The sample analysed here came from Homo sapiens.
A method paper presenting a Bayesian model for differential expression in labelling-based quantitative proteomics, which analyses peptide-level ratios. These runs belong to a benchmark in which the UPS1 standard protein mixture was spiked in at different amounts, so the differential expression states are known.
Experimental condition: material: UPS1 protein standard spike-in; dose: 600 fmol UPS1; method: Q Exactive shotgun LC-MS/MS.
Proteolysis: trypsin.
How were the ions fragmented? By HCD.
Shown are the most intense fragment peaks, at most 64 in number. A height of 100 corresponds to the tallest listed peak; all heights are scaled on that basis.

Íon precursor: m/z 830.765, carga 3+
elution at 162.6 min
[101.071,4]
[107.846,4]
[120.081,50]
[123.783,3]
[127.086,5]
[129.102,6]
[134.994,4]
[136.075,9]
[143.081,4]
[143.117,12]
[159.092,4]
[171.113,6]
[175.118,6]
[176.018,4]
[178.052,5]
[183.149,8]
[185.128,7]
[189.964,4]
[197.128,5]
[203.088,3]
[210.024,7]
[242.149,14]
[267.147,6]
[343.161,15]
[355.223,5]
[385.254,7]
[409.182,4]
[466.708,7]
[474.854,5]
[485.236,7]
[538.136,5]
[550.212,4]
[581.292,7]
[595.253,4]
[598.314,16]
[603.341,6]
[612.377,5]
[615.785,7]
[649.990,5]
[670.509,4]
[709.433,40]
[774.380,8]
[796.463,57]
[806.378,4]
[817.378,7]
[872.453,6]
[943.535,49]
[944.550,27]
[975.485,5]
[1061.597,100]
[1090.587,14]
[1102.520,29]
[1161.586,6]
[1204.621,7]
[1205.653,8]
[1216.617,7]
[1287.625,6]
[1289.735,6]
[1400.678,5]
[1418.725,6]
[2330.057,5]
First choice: GLPFRATEN(+0.98)DIANFFSPLNPIR
Probability correct: 0.90
Alternatives: nothing close
Modifications: deamidation on N9 | Molecular formula: C114H172N30O33 | Bonds covered: 10 of 21 | Order taken from the database: G1-L2, P3-E8, N9-D10, I11-N13, L18-N19, P20-I21
Fragment annotation: 120.08 = imm. F; 143.12 = a(2); 171.11 = b(2); 175.12 = y(1); 185.13 = internal IA; 355.22 = y(6)²⁺; 385.25 = y(3); 485.24 = b(9)-H2O²⁺; 612.38 = y(5); 709.43 = y(6); 774.38 = b(14)²⁺; 796.46 = y(7); 872.45 = b(8); 943.54 = y(8); 1090.59 = y(9); 1102.52 = b(10); 1400.68 = b(13)